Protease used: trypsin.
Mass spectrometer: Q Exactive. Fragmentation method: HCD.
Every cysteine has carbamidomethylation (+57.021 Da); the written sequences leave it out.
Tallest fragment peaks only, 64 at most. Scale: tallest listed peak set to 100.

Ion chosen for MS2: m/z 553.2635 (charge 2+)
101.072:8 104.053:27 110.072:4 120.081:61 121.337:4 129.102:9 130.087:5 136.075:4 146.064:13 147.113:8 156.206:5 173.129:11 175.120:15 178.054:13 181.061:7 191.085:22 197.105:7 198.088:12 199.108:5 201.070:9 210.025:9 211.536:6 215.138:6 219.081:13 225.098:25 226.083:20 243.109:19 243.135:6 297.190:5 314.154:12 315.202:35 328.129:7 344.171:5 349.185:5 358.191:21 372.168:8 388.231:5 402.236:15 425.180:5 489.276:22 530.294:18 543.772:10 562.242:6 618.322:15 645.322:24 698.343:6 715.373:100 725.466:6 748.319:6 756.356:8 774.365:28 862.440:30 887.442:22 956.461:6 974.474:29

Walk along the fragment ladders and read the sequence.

A neutral mass of 1104.512 Da follows from the precursor at m/z 553.2635 with charge 2+.

y ladder as read from the C-terminus, with water plus a proton (19.018) as the base:
y1 147.113: +128.095 = K
y3 315.202: +168.089 = possibly A + P
y4 402.236: +87.034 = S
y(n) 530.294: +128.058 = possibly Q, or A + G
y(n) 645.322: +115.028 = D
y(n) 774.365: +129.043 = E
y(n) 887.442: +113.077 = L/I
y(n) 974.474: +87.032 = S
The last y ion falls 131.05 short of MH+, which corresponds to M

These steps get as far as MSLED(128.058 Da)S(168.089 Da)K, leaving the gaps open. Each L may be isoleucine.

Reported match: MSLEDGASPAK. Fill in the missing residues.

GA accounts for the 128.058 gap (calc. 128.059).
PA accounts for the 168.089 gap (calc. 168.090).
The peptide's calculated mass is 1104.512 Da.

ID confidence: 99%
Fragment ions: 104.053 (imm M), 129.102 (y1-H2O), 130.087 (y1-NH3), 147.113 (y1), 191.085 (a2), 201.070 (b2-H2O), 219.081 (b2), 314.154 (b3-H2O), 315.202 (y3), 402.236 (y4), 530.294 (y6), 645.322 (y7), 756.356 (y8-H2O), 774.365 (y8), 887.442 (y9), 956.461 (y10-H2O), 974.474 (y10)
Probable co-eluting peptide: QNFPETNVR (2+), giving 175.120 (y1), 243.109 (b2), 388.231 (y3), 489.276 (y4), 618.322 (y5), 715.373 (y6), 862.440 (y7)